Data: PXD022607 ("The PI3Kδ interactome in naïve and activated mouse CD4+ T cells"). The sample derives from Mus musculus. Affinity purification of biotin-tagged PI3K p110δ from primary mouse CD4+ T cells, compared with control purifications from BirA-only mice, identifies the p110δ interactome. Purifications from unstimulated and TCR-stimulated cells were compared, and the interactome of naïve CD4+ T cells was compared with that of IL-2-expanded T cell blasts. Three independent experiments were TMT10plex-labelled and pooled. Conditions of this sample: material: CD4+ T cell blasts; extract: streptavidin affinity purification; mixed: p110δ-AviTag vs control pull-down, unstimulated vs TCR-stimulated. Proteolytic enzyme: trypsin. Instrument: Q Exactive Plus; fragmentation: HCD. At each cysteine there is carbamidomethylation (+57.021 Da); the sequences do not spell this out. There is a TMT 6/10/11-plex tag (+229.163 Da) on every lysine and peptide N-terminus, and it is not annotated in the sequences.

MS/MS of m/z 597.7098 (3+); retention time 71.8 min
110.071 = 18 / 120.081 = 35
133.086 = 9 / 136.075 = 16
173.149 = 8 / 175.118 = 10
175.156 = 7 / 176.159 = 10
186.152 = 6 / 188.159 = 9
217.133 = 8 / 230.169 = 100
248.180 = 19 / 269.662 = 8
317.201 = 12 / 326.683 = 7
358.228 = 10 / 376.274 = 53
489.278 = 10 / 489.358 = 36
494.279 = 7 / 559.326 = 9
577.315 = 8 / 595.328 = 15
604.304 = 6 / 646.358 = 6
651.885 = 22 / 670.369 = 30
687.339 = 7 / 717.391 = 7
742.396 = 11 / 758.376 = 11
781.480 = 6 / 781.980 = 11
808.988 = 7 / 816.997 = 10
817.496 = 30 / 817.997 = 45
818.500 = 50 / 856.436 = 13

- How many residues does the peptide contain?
  A total of 10 residues.

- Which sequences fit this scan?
  SLESALKDLK (almost certain, 99%)

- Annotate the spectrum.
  [(230.169, "intact tag"), (317.201, "b1"), (376.274, "y1"), (489.358, "y2"), (559.326, "b3"), (646.358, "b4"), (651.885, "b8²⁺"), (717.391, "b5")]

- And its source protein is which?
  Actin-related protein 2/3 complex subunit 1B (Arpc1b, Q9WV32), residues 361 to 370.

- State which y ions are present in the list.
  y1 and y2.

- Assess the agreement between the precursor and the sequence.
  Error -2.6 ppm vs. calculated m/z 597.7113.

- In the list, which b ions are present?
  b1, b3, b4, b5 and b8.